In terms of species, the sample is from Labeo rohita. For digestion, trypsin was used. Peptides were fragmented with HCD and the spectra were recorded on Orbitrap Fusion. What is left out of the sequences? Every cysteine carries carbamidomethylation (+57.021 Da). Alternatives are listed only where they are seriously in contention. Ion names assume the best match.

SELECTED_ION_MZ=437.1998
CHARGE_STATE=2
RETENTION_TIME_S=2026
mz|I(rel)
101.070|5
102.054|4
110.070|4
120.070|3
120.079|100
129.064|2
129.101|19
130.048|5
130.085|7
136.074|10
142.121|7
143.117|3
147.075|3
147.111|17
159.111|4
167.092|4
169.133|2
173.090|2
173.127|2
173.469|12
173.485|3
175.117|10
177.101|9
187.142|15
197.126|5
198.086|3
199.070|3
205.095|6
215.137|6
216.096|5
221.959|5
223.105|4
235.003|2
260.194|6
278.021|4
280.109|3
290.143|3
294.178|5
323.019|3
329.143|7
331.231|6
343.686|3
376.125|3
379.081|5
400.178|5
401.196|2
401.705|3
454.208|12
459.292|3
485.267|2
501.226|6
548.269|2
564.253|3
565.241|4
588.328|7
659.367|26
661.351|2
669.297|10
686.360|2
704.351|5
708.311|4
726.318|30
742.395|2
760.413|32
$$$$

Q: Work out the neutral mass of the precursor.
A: Neutral mass = 2 × (m/z − 1.00728) = 872.385 Da.

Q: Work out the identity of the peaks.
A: 147.111 y1 +K | 294.178 y2 +F | 454.208 y3 +C | 669.297 y5 +SQ | 726.318 y6 +G | 205.095 b2 +FG | 129.101 y1-18 | 130.085 y1-17 | 564.253 y4-18 | 565.241 y4-17 | 708.311 y6-18 | 177.101 a2 | 198.086 int SQ-18 | 216.096 int SQ | 376.125 int SQC | 101.070 Q immonium | 120.079 F immonium

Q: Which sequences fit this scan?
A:
1. FGSQCFK 99%

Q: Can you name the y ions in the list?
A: y1, y2, y3, y5 and y6.

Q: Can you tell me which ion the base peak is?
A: The annotation at m/z 120.079 is F immonium, which stands for the immonium ion of phenylalanine.

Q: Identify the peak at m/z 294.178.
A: m/z: 294.178 | Ion: y2 | Description: the last 2 residues (FK), charge 1+

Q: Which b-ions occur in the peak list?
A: b2.